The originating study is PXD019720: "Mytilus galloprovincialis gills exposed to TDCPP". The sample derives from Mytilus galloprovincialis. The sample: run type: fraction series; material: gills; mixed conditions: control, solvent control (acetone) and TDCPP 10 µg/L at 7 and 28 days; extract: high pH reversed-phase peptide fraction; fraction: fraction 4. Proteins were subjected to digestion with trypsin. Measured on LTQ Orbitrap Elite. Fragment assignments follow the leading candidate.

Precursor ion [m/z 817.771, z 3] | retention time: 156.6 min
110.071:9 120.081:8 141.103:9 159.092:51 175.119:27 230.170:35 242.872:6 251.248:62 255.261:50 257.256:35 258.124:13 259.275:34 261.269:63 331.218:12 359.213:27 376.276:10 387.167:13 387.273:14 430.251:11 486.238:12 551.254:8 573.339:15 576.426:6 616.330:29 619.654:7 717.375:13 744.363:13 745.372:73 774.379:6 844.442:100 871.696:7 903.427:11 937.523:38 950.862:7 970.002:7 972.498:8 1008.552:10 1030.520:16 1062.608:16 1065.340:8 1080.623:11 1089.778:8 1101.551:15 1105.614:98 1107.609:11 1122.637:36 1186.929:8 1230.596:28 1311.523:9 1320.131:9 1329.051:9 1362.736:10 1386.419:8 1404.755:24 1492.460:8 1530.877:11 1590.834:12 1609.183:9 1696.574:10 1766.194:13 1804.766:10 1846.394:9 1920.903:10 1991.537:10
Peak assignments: y1 at 175.119 | y3 at 387.273 | y5 at 573.339 | y10 at 1122.637 | b1 at 359.213 | b2 at 430.251 | b3 at 616.330 | b4 at 745.372 | b5 at 844.442 | b6 at 1030.520 | b7 at 1101.551 | b8 at 1230.596 | y8-NH3 at 937.523 | y9-NH3 at 1008.552 | y10-NH3 at 1105.614 | y13-NH3 at 1404.755 | y14-NH3 at 1590.834 | a1 at 331.218 | a4 at 717.375 | AW internal at 258.124 | AWE internal at 387.167 | AWEV internal at 486.238 | imm(W) at 159.092 | intact tag at 230.170
Candidate sequences: {"[TMT6plex]-EAWEVWAEVPAPQRGEIVR": 0.99}
Molecular formula: C109[13C]4H172N29[15N]O31
Cleavages seen: 12 of 18
From protein: aldehyde dehydrogenase (NAD(+)) (MGAL_10B063889, A0A8B6H615)
Species: Mytilus galloprovincialis
Measured neutral mass: 2450.291 Da
Order taken from the database: P10-R14, G15-E16, I17-V18